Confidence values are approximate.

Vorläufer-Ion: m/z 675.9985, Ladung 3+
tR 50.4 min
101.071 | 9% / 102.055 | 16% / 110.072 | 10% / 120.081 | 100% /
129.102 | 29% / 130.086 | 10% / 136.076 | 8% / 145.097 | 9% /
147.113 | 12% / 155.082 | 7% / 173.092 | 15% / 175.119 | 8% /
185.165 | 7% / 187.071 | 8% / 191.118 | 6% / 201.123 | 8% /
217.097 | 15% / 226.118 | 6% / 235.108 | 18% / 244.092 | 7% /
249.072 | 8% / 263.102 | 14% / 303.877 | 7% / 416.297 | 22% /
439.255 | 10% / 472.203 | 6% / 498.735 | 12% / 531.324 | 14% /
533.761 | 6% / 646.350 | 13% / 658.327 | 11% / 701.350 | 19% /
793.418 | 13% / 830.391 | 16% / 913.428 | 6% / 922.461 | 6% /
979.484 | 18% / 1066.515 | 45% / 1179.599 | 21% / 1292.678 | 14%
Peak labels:
m/z 120.08: Imm-F
m/z 1066.52: y9
m/z 129.10: y1-H2O
m/z 416.30: y3
m/z 1179.60: y10
m/z 979.48: y8
m/z 235.11: a2
m/z 102.06: Imm-E
m/z 1292.68: y11
m/z 531.32: y4
m/z 263.10: b2
m/z 646.35: y5
m/z 793.42: y6
m/z 147.11: y1
m/z 130.09: y1-NH3
m/z 201.12: internal IS
m/z 187.07: internal GE
m/z 244.09: internal GGE
m/z 922.46: y7
m/z 533.76: y9++
Match: FDGGEEVLISGEFN(+0.98)DLRK
Conf.: secure
Not ruled out: none
PTMs: deamidation on N14; Calculated mass: 2024.9691 Da; Mass error: +2.3 ppm; Bond coverage: 11 of 17; Protein match: 2,4-dienoyl-CoA reductase [(3E)-enoyl-CoA-producing], mitochondrial (DECR1, Q16698); Taxon: Homo sapiens; Order not shown by the fragments: F1-D2, G3-V7, L16-R17

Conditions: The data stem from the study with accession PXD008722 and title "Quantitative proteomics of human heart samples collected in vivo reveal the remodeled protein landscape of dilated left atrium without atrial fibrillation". The specimen is from Homo sapiens. The sample: material: right atrium biopsy; clinical group: mitral valve regurgitation; fraction: 10. Proteins were cut into peptides with trypsin. Spectra from Q Exactive, fragmentation method HCD.